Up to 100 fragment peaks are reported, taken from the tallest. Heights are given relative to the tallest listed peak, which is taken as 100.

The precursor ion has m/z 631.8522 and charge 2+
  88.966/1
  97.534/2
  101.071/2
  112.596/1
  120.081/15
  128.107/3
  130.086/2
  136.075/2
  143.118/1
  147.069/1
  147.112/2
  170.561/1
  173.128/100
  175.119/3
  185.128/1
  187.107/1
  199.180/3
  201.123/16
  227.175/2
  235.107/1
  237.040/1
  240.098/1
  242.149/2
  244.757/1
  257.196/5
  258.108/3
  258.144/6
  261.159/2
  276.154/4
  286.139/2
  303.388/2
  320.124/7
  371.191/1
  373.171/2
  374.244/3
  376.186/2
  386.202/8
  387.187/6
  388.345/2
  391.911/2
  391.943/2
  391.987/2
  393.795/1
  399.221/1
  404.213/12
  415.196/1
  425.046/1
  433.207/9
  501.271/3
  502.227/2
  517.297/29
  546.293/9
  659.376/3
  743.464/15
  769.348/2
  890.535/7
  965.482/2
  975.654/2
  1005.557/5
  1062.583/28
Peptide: SLGDFLLLQEK [confident]
Modifications: none
Molecular formula: C58H95N13O18
Calculated monoisotopic mass: 1261.6918 Da
Share of listed intensity explained: 83%
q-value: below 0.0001
Measured neutral mass: 1261.690 Da
Order not fixed by the main ion series: S1-L2
Interpreted peaks:
147.112: y1
276.154: y2
404.213: y3
517.297: y4
743.464: y6
890.535: y7
1005.557: y8
1062.583: y9
201.123: b2
258.144: b3
373.171: b4
130.086: y1-NH3
386.202: y3-H2O
387.187: y3-NH3
502.227: b5-H2O
173.128: a2
199.180: internal LL-CO
227.175: internal LL
240.098: internal QE-H2O
242.149: internal LQ
258.108: internal QE
261.159: internal FL
286.139: internal LGD
320.124: internal GDF
371.191: internal LQE
374.244: internal FLL
376.186: internal DFL
433.207: internal LGDF
101.071: Q immonium
120.081: F immonium

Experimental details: Source organism: Schistosoma mansoni. Recorded for this sample: material: esophageal fragment of adult worm; time: adult, 45 days after mouse infection. The protease used was trypsin. The experiment used Q Exactive HF as its mass spectrometer.